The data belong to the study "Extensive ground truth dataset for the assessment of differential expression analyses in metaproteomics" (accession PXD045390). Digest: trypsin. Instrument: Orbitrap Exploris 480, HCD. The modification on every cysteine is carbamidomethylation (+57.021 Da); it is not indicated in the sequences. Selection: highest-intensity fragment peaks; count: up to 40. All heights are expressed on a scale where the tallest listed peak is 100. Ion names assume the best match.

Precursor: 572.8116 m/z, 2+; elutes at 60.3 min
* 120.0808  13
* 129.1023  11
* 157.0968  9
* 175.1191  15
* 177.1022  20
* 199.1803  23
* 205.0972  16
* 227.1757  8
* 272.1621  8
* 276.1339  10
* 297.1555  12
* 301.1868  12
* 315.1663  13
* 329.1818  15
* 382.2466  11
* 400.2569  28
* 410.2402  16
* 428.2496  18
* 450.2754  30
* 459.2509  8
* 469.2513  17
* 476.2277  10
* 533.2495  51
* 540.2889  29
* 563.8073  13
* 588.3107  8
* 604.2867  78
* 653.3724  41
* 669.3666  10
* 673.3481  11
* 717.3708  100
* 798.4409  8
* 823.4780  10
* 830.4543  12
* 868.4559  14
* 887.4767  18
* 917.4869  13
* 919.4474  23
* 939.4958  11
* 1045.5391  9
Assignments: 175.1191: y1 +R | 476.2277: y4 +GPM[+15.9949] | 533.2495: y5 +G | 604.2867: y6 +A | 717.3708: y7 +I | 830.4543: y8 +I | 887.4767: y9 +G | 1045.5391: y11 +GT | 157.0968: b2 +VG | 315.1663: b4 +TG | 428.2496: b5 +I | 469.2513: y5-64 | 540.2889: y6-64 | 653.3724: y7-64 | 823.4780: y9-64 | 297.1555: b4-18 | 410.2402: b5-18 | 129.1023: a2 | 400.2569: a5 | 563.8073: precursor-18^2+ | 199.1803: II-28 internal | 227.1757: II internal | 272.1621: TGI internal | 329.1818: GTGI internal
Rank 1: VGTGIIAGGPM[+15.9949]R
Reliability: 99%
Mods: oxidation on M11; Formula: C48H85N15O15S; Calculated mass: 1143.6070 Da; Intensity explained: 72%; Measured neutral mass: 1143.609 Da; Order taken from the database: G9-M11